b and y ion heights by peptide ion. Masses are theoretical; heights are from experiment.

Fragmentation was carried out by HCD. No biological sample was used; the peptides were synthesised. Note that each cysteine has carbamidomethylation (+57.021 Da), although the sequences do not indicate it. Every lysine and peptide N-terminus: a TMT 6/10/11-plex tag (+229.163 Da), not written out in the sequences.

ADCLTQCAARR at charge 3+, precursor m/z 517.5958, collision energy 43
175.119	100 "y1",
237.151	2 "y4++",
301.207	10 "b1",
317.166	5 "y5++",
331.220	3 "y2",
381.195	6 "y6++",
402.257	3 "y3",
416.234	58 "b2",
431.719	6 "y7++",
473.294	9 "y4",
488.261	4 "y8++",
568.277	27 "y9++",
576.265	98 "b3",
625.790	7 "y10++",
633.325	7 "y5",
688.834	8 "b10++",
689.349	28 "b4",
790.397	10 "b5",
862.431	4 "y7"

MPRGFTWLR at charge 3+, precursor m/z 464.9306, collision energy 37
175.119	100 "y1",
288.169	2 "y4++",
288.203	17 "y2",
307.686	24 "b3++",
336.197	4 "b4++",
361.211	63 "b1",
409.731	5 "b5++",
458.263	3 "b2",
460.255	41 "b6++",
468.264	1 "y7++",
474.282	35 "y3",
516.791	30 "y8++",
553.294	41 "b7++",
575.330	46 "y4",
609.836	19 "b8++",
722.398	11 "y5",
779.420	37 "y6",
919.502	10 "b6",
1032.574	1 "y8",
1105.581	3 "b7"

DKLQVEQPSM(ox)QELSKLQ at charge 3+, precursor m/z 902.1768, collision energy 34
147.076	6 "y1",
260.160	4 "y2",
345.197	21 "b1",
351.731	10 "b2++",
408.273	15 "b3++",
472.302	100 "b4++",
521.837	44 "b5++",
586.358	100 "b6++",
617.418	19 "y3",
650.387	96 "b7++",
698.914	5 "b8++",
702.455	8 "b2",
704.450	37 "y4",
742.430	10 "b9++",
815.539	8 "b3",
815.947	2 "b10++",
817.534	23 "y5",
879.977	1 "b11++",
943.598	15 "b4",
946.577	13 "y6",
1042.666	10 "b5",
1074.636	8 "y7",
1171.709	16 "b6",
1299.767	16 "b7",
1308.703	1 "y9",
1405.756	4 "y10"

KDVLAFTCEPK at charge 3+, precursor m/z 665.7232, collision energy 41
237.168	4 "y2++",
294.218	1 "b1++",
351.731	100 "b2++",
376.276	22 "y1",
401.265	39 "b3++",
457.807	46 "b4++",
473.328	85 "y2",
493.326	44 "b5++",
566.860	13 "b6++",
587.428	4 "b1",
602.371	7 "y3",
617.384	5 "b7++",
697.399	1 "b8++",
702.455	17 "b2",
761.921	1 "b9++",
762.402	11 "y4",
801.523	10 "b3",
863.449	9 "y5",
914.608	10 "b4",
985.645	10 "b5",
1010.518	4 "y6",
1081.555	4 "y7",
1132.713	3 "b6",
1194.639	1 "y8",
1293.707	1 "y9"

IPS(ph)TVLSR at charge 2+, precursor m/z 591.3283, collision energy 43
175.119	54 "y1",
262.151	13 "y2",
343.254	100 "b1",
375.235	11 "y3",
440.307	2 "b2",
474.303	5 "y4",
575.351	8 "y5"

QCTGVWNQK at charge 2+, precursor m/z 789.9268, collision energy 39
358.229	100 "b1",
376.276	79 "y1",
504.334	47 "y2",
518.259	45 "b2",
618.377	57 "y3",
619.307	26 "b3",
676.329	70 "b4",
775.397	74 "b5",
804.457	55 "y4",
903.525	7 "y5",
960.546	18 "y6",
961.476	22 "b6",
1061.594	10 "y7",
1075.519	17 "b7",
1203.578	9 "b8",
1221.625	21 "y8"

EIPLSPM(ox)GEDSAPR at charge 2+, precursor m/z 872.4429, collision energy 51
175.119	19 "y1",
272.172	16 "y2",
343.209	9 "y3",
359.213	100 "b1",
430.241	35 "y4",
472.297	23 "b2",
545.268	3 "y5",
569.350	6 "b3",
682.434	4 "b4",
731.332	3 "y7",
769.466	1 "b5"

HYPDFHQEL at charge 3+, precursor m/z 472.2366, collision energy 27
132.102	12 "y1",
184.118	10 "b1++",
261.145	2 "y2",
265.650	9 "b2++",
367.229	100 "b1",
371.690	13 "b4++",
389.203	4 "y3",
443.209	46 "y7++",
513.753	29 "b6++",
524.740	6 "y8++",
526.262	4 "y4",
530.292	47 "b2",
577.783	14 "b7++",
642.304	18 "b8++",
673.330	6 "y5",
742.372	8 "b4",
788.357	7 "y6",
885.410	22 "y7",
889.441	13 "b5"